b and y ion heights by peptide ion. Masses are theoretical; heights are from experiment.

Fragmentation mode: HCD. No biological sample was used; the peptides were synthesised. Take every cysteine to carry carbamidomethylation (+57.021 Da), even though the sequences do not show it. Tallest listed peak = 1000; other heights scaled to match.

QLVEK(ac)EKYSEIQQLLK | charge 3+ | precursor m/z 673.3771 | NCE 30
888.991: 1000 y14^2
839.457: 870 y13^2
958.557: 500 y8
774.935: 480 y12^2
629.398: 440 y5
147.113: 430 y1
1121.620: 320 y9
871.525: 310 y7
242.150: 300 b2
742.482: 300 y6
625.361: 210 y10^2
260.197: 120 y2
689.882: 110 y11^2
373.281: 90 y3

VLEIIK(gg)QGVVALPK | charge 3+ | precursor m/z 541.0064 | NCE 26
704.930: 1000 y12^2
213.160: 510 b2
583.866: 440 y10^2
244.166: 400 y2
683.445: 390 y7
527.324: 380 y9^2
761.472: 340 y13^2
640.408: 310 y11^2
811.504: 280 y8
342.202: 210 b3
455.286: 190 b4
428.287: 130 y4
1053.641: 100 y9
568.370: 90 b5
357.250: 80 y3
626.424: 70 y6
405.758: 60 b6^2
810.508: 60 b6
406.255: 40 y8^2
995.588: 30 b8
498.298: 20 b8^2
547.832: 20 b9^2
597.366: 20 b10^2
147.113: 10 y1
264.181: 10 y5^2
469.787: 10 b7^2
632.885: 10 b11^2
1094.657: 10 b9

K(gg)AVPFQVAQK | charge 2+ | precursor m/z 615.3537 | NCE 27
817.457: 1000 y7
413.251: 700 b3
916.525: 300 y8
314.182: 170 b2
987.562: 90 y9
346.208: 60 y3
275.171: 40 y2
785.430: 40 b6
884.499: 40 b7
955.536: 40 b8
147.113: 30 y1
445.277: 30 y4
573.336: 30 y5
720.404: 30 y6
1083.595: 30 b9
393.219: 20 b6^2
657.372: 20 b5

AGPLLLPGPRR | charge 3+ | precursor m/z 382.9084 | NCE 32
461.303: 1000 y8^2
404.761: 760 y7^2
291.677: 750 y5^2
582.347: 410 y5
348.219: 340 y6^2
509.830: 130 y9^2
175.119: 120 y1
538.340: 70 y10^2
129.066: 60 b2
695.431: 50 y6
226.119: 40 b3
485.294: 40 y4
428.273: 20 y3
808.515: 20 y7
243.151: 10 y4^2

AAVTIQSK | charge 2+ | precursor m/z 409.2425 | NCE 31
576.335: 1000 y5
675.404: 480 y6
475.287: 390 y4
143.081: 350 b2
362.203: 320 y3
234.145: 260 y2
242.150: 140 b3
343.198: 130 b4
746.441: 110 y7
147.113: 80 y1
338.205: 10 y6^2

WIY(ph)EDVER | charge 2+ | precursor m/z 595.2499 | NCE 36
890.329: 1000 y6
1003.413: 530 y7
403.230: 410 y3
175.119: 340 y1
647.299: 210 y5
518.257: 200 y4
304.162: 130 y2
502.210: 70 y7^2
300.171: 50 b2
672.243: 10 b4

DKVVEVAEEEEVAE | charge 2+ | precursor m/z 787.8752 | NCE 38
148.060: 1000 y1
219.098: 850 y2
670.377: 360 b6
343.198: 300 b3
442.266: 300 b4
571.309: 300 b5
1128.542: 240 b10
244.129: 200 b2
741.414: 200 b7
999.499: 200 b9
870.457: 180 b8
1257.584: 170 b11
318.166: 40 y3

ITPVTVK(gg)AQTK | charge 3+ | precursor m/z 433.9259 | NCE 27
543.319: 1000 y9^2
889.510: 740 y7
215.139: 400 b2
689.394: 340 y5
447.256: 240 y4
593.843: 180 y10^2
788.462: 150 y6
988.579: 130 y8
248.160: 100 y2
445.259: 80 y7^2
147.113: 60 y1
376.219: 50 y3
394.735: 40 y6^2
494.793: 40 y8^2

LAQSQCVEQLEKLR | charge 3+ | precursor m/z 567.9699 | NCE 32
695.361: 1000 y11^2
915.526: 570 y7
587.816: 550 y9^2
794.909: 460 y13^2
185.128: 370 b2
759.391: 370 y12^2
545.341: 320 y4
658.425: 310 y5
1174.625: 310 y9
786.483: 300 y6
1014.594: 270 y8
416.298: 260 y3
651.845: 210 y10^2
175.119: 200 y1
288.203: 160 y2
458.267: 160 y7^2
507.801: 160 y8^2
313.187: 100 b3
1389.715: 80 y11
393.745: 60 y6^2
1302.683: 60 y10
329.716: 30 y5^2
400.219: 30 b4
688.308: 20 b6
208.653: 10 y3^2

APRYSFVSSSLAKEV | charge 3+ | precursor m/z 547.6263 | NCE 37
722.362: 1000 b6
375.224: 320 y3
446.261: 260 y4
821.430: 250 b7
575.294: 220 b5
820.441: 140 y8
646.377: 130 y6
559.345: 100 y5
118.086: 80 y1
288.150: 80 b5^2
733.409: 80 y7
325.198: 60 b3
908.462: 60 b8
411.219: 40 b7^2
169.097: 30 b2
247.129: 30 y2
280.176: 30 y5^2
454.735: 30 b8^2
598.309: 30 b11^2
762.396: 30 b14^2
1082.526: 30 b10
488.262: 20 b4
995.495: 10 b9
1266.648: 10 b12

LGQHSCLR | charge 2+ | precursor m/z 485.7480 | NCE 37
535.266: 1000 y4
672.325: 760 y5
336.666: 560 y5^2
429.206: 230 y7^2
448.234: 220 y3
175.119: 210 y1
857.405: 190 y7
171.113: 90 b2
288.203: 90 y2
800.383: 80 y6
683.293: 40 b6
299.171: 20 b3
436.230: 20 b4

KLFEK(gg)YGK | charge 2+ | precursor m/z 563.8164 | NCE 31
885.446: 1000 y6
998.531: 565 y7
609.336: 250 y4
738.378: 239 y5
367.198: 196 y3
204.134: 185 y2
242.186: 120 b2
147.113: 87 y1
923.499: 87 b6
980.520: 76 b7
389.255: 54 b3
760.435: 54 b5
518.297: 43 b4
443.227: 22 y6^2
499.769: 11 y7^2

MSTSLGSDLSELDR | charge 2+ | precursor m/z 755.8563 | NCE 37
991.469: 1000 y9
732.389: 380 y6
175.119: 360 y1
1104.553: 260 y10
934.448: 220 y8
1191.585: 210 y11
219.080: 170 b2
619.305: 160 y5
847.416: 130 y7
403.230: 100 y3
1292.633: 80 y12
532.273: 50 y4
1379.665: 50 y13
290.146: 40 y2
320.127: 20 b3
407.159: 20 b4

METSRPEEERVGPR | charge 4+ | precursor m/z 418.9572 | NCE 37
534.775: 1000 y9^2
357.206: 820 y6^2
514.594: 610 y13^3
471.580: 540 y12^3
329.193: 350 y3
428.262: 340 y4
175.119: 330 y1
292.685: 260 y5^2
421.728: 210 y7^2
437.897: 150 y11^3
486.249: 120 y8^2
272.172: 80 y2
701.325: 70 b12^2
356.853: 60 y9^3
261.090: 50 b2
408.886: 30 y10^3